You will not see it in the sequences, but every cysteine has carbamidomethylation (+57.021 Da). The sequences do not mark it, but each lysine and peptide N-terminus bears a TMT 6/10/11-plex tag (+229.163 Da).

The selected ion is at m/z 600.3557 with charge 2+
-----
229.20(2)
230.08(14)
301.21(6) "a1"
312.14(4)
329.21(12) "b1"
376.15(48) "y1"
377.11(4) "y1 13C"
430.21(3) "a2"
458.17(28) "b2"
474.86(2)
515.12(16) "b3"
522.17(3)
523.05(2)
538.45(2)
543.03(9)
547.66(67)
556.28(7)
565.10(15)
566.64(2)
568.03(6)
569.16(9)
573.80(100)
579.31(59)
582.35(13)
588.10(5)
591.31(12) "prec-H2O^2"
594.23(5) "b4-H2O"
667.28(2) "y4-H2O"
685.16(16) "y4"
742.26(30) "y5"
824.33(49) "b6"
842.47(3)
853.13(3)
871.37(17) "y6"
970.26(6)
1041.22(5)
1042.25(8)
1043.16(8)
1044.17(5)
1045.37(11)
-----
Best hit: VEGPPDK (confidence 0.95)
Chemical formula: C48[13C]8H92N10[15N]2O16; Monoisotopic mass: 1198.6963 Da; Intensity explained: 40%; Cleavages seen: 4 of 6; Source protein: Ganglioside-induced differentiation-associated protein 1 (Gdap1, O88741); Location: 16-22; Taxon: Mus musculus; Order taken from the database: P4-D6

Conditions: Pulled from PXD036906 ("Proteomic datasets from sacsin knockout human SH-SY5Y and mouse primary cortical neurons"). The sample comes from Mus musculus. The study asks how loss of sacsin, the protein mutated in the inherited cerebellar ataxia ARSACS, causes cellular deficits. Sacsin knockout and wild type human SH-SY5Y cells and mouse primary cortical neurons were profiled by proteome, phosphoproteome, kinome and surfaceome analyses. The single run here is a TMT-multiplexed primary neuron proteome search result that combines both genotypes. The digestion used trypsin. Ion dissociation was performed by CID. Low-resolution MS/MS; allow 0.5 m/z on fragment masses.